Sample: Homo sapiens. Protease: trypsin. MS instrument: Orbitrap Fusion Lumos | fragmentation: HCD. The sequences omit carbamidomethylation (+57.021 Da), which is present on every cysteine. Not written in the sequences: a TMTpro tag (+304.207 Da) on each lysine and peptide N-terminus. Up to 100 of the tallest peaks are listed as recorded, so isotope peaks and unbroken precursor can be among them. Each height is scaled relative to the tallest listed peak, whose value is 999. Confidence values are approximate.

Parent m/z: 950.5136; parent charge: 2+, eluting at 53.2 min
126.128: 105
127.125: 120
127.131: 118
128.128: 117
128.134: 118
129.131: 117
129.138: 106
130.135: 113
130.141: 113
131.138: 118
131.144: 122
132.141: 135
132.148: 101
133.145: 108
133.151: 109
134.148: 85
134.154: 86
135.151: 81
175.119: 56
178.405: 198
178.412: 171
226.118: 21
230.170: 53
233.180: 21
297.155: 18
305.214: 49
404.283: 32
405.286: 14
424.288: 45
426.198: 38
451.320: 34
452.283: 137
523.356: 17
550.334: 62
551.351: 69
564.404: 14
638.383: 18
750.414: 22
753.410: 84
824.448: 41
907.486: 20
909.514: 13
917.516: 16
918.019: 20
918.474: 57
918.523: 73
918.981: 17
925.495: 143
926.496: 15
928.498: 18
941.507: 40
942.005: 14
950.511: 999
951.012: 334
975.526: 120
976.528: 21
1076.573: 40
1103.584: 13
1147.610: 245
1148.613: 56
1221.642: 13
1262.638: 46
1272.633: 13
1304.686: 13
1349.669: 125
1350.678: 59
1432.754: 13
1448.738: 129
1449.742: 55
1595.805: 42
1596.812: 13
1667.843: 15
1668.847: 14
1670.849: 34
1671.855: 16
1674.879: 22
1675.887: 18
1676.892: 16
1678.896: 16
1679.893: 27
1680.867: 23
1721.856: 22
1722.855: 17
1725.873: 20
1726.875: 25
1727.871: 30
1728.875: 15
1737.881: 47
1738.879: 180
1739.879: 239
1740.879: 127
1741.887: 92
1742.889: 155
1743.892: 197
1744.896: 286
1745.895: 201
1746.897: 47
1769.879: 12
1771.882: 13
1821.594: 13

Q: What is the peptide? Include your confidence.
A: FVSDATPQAEVYLR
Chance of being right: 0.99

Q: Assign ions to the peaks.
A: 126.13 is reporter | 127.13 is reporter | 127.13 is reporter | 128.13 is reporter | 128.13 is reporter | 129.13 is reporter | 129.14 is reporter | 130.14 is reporter | 130.14 is reporter | 131.14 is reporter | 131.14 is reporter | 132.14 is reporter | 132.15 is reporter | 133.15 is reporter | 133.15 is reporter | 134.15 is reporter | 134.15 is reporter | 135.15 is reporter | 175.12 is y1 | 297.16 is int PQA | 305.21 is intact tag | 424.29 is a1 | 426.20 is int PQAE | 452.28 is b1 | 523.36 is a2 | 550.33 is y4 | 551.35 is b2 | 638.38 is b3 | 750.41 is y6 | 753.41 is b4 | 824.45 is b5 | 907.49 is b6-H2O | 925.50 is b6 | 926.50 is b6 isotope | 941.51 is precursor-H2O++ | 942.01 is precursor-H2O++ isotope | 950.51 is precursor++ | 951.01 is precursor++ isotope | 975.53 is y8 | 976.53 is y8 isotope | 1076.57 is y9 | 1147.61 is y10 | 1148.61 is y10 isotope | 1221.64 is b9 | 1262.64 is y11 | 1349.67 is y12 | 1350.68 is y12 isotope | 1448.74 is y13 | 1449.74 is y13 isotope | 1595.81 is b12-NH3 | 1596.81 is b12-NH3 isotope

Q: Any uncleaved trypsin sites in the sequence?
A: None.

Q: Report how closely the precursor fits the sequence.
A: Calculated m/z: 950.5104; error: +3.4 ppm.

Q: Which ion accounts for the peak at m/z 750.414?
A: The ion at m/z 750.414 is y6, corresponding to the last 6 residues (AEVYLR), charge 1+.